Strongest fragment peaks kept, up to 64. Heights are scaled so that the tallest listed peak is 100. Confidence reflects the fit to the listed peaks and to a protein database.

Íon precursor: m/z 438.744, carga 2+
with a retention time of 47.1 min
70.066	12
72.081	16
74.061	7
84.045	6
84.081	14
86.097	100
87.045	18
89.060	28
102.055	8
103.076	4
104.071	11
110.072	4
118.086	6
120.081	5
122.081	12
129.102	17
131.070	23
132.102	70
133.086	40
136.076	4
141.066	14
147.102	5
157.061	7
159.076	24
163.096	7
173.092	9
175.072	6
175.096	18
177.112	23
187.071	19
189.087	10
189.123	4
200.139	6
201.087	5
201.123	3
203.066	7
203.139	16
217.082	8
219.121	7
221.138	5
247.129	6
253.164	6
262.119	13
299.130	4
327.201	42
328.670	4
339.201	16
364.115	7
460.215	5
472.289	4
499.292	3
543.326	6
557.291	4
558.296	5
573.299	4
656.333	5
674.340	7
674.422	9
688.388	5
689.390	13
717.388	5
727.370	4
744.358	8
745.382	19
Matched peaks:
132.102: y1
203.139: y2
674.422: y6
203.066: b2
460.215: b4
573.299: b5
674.340: b6
745.382: b7
656.333: b6-18
328.670: b6-18(2+)
727.370: b7-18
175.072: a2
717.388: a7
472.289: int TRIT
74.061: Imm-T
86.097: Imm-L/I
Sequences that fit:
* SDTRITAL (high)
Mods: none
Molecular formula: C36H65N11O14
Matched intensity: 33%
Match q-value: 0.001
Protein match: KAT8 regulatory NSL complex subunit 1 (KANSL1, Q7Z3B3)
Organism: Homo sapiens

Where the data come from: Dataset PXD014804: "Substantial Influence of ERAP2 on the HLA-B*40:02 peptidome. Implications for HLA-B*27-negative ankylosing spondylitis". The sample comes from Homo sapiens. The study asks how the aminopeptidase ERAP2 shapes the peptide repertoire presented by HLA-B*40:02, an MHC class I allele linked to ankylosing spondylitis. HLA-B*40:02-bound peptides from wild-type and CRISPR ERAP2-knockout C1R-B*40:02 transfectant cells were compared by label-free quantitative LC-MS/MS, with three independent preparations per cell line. The sample: strain: HMy2.C1R transfected with HLA-B*40:02; material: B lymphoblastoid cells; extract: HLA class I-bound peptides (W6/32 immunoaffinity, acid elution). Keep in mind that nobody digested this sample with a protease before measuring it. MS2 spectra: HCD, acquired on Q Exactive.